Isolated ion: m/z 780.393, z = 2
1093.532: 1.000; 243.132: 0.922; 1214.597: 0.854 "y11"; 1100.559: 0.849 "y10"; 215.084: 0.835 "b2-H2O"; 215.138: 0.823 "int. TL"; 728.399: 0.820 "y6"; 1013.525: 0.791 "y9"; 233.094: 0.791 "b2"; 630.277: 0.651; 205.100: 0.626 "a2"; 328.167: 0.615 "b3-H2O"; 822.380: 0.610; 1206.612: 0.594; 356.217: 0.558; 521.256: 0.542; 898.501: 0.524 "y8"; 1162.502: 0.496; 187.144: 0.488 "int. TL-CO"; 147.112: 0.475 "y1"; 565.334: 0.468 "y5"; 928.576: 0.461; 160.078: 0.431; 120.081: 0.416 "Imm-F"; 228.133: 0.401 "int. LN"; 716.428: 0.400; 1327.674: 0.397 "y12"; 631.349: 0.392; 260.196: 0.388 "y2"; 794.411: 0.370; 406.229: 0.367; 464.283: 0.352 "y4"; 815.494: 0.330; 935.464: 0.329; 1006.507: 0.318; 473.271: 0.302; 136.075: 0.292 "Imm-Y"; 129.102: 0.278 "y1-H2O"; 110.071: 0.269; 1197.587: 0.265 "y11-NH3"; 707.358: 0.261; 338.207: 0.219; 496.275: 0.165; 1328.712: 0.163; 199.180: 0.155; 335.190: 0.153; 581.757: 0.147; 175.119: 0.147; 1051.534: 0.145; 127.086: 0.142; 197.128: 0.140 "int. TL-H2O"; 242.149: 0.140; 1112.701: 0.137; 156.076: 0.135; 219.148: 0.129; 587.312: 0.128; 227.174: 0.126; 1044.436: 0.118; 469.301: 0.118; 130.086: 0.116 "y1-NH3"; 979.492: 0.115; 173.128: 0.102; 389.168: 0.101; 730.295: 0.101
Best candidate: MTLNSN(deam)GIYTGFIK
Match probability: 0.99
Calculated mass: 1558.7701 Da; Intensity explained: 49%; Protein match: Ras association domain-containing protein 3 (RASSF3, Q86WH2); Taxon: Homo sapiens; Order not fixed by the main ion series: M1-T2, G7-I8, G11-F12

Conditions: The analysed material came from Homo sapiens. Experimental condition: strain: K562; treatment: none (nuclear proteome); extract: nuclear extract, FASP digest; method: label-free, SAX fractionation; fraction: SAX pH 6. The digestion used trypsin. Spectra were acquired by HCD fragmentation.